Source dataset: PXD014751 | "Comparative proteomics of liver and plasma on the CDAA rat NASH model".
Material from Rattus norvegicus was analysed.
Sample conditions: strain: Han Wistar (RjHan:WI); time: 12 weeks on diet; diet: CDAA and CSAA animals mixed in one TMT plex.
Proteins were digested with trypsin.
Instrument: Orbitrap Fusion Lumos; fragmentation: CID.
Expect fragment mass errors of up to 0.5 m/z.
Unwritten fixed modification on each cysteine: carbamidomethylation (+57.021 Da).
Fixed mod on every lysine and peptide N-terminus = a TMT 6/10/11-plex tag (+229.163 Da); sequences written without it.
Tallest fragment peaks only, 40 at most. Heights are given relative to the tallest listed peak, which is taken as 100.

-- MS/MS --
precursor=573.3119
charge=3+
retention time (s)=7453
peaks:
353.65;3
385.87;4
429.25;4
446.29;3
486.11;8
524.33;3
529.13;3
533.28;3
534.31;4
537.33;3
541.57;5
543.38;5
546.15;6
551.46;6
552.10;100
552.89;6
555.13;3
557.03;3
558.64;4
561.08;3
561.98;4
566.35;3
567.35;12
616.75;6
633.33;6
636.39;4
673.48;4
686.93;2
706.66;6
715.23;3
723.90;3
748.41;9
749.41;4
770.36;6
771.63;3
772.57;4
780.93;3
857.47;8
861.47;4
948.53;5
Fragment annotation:
m/z 633.33: y5
m/z 770.36: y6 +H
m/z 385.87: y6++
m/z 857.47: y7 +S
m/z 429.25: y7++
m/z 533.28: b3 +VGF
m/z 748.41: b5 +TN
m/z 861.47: b6 +I
m/z 948.53: b7 +S
m/z 616.75: b9++ +HM(ox)
m/z 673.48: b10++ +L
m/z 723.90: b11++ +T
m/z 772.57: b12++ +P
m/z 486.11: y8++ or y4
m/z 567.35: precursor-H2O+++
m/z 749.41: b5 13C
Sequence: VGFTNISHM(ox)LTPR (near certain, 99%)
PTMs: oxidation on M9 | Calculated monoisotopic mass: 1716.9184 Da | Precursor mass error: -2.6 ppm | Explained intensity: 32% | Bond coverage: 9 of 12 | From protein: Dimethylglycine dehydrogenase, mitochondrial (Dmgdh, Q63342) | Location: 555-567 | Protein's organism: Rattus norvegicus